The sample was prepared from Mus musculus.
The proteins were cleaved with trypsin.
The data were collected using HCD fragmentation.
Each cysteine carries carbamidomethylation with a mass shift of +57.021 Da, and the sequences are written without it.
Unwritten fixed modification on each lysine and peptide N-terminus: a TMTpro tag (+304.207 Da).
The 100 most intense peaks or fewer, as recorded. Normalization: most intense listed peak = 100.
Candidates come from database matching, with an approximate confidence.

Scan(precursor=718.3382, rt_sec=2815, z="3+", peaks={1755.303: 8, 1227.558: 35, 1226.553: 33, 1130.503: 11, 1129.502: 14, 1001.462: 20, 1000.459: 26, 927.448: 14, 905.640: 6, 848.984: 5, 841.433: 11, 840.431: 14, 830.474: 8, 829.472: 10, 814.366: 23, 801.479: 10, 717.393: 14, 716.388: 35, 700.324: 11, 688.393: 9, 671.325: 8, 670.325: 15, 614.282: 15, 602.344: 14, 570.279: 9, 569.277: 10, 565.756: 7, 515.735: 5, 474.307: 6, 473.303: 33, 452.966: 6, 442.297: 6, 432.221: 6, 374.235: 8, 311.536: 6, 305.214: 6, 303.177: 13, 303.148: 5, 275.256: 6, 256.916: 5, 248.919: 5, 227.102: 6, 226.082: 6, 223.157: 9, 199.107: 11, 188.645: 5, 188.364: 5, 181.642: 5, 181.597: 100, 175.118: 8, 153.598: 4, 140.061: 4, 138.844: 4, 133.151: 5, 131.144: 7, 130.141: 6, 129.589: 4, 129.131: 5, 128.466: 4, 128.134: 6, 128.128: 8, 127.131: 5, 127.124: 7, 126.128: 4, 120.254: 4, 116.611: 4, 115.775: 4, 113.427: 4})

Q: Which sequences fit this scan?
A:
#1 S[Phospho]VENLPECGITHEQR - 99%

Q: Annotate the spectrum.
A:
m/z 175.118: y1
m/z 303.177: y2
m/z 432.221: y3
m/z 569.277: y4
m/z 670.325: y5
m/z 840.431: y7
m/z 1000.459: y8
m/z 1129.502: y9
m/z 1226.553: y10
m/z 700.324: b3
m/z 814.366: b4
m/z 927.448: b5
m/z 473.303: b2-H3PO4
m/z 602.344: b3-H3PO4
m/z 716.388: b4-H3PO4
m/z 829.472: b5-H3PO4
m/z 199.107: internal PE-CO
m/z 227.102: internal PE
m/z 305.214: cleaved tag
m/z 126.128: tag reporter
m/z 127.124: tag reporter
m/z 127.131: tag reporter
m/z 128.128: tag reporter
m/z 128.134: tag reporter
m/z 129.131: tag reporter
m/z 130.141: tag reporter
m/z 131.144: tag reporter
m/z 133.151: tag reporter
m/z 474.307: b2-H3PO4 isotope
m/z 671.325: y5 isotope
m/z 717.393: b4-H3PO4 isotope
m/z 830.474: b5-H3PO4 isotope
m/z 841.433: y7 isotope
m/z 1001.462: y8 isotope
m/z 1130.503: y9 isotope
m/z 1227.558: y10 isotope